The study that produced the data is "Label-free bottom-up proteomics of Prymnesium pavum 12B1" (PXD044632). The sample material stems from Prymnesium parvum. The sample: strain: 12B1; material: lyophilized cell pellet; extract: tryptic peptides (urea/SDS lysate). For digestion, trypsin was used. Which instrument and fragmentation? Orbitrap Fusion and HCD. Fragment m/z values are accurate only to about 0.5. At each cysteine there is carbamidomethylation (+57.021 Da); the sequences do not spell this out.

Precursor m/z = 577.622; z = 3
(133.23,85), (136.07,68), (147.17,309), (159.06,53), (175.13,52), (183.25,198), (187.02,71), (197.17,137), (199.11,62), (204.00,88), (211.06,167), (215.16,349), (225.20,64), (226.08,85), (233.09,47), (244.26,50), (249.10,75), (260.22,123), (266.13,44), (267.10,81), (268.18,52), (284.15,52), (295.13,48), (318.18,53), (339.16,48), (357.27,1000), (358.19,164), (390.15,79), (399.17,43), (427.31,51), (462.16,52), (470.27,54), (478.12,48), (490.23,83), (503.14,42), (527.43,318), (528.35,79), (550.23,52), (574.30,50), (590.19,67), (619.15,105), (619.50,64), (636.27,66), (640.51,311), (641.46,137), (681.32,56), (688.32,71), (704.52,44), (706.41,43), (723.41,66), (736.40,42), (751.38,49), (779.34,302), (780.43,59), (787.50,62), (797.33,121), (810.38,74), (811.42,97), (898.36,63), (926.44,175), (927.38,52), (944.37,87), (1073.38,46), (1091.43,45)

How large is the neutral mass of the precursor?
1729.844 Da, obtained as 3 × (m/z − 1.00728).

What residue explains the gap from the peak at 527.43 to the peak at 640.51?
The interval measures 113.08 and matches leucine or isoleucine (L/I), residue mass 113.08.

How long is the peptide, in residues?
Residues: 14.

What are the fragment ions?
{"y1 +K": 147.17, "y2 +L": 260.22, "y3 +P": 357.27, "y4 +I": 470.27, "y5 +G": 527.43, "y6 +L": 640.51, "y7 +M[+15.9949]": 787.50, "b6": 797.33, "b6²⁺": 399.17, "b7 +F": 944.37, "b8 +M[+15.9949]": 1091.43, "b2-H2O": 225.20, "b2-NH3": 226.08, "b4-H2O": 490.23, "b6-H2O": 779.34, "b7-H2O": 926.44, "a2": 215.16, "y3 13C": 358.19, "y5 13C": 528.35, "y6 13C": 641.46, "b6-H2O 13C": 780.43}

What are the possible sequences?
EIQHECFM[+15.9949]LGIPLK (firm, 99%)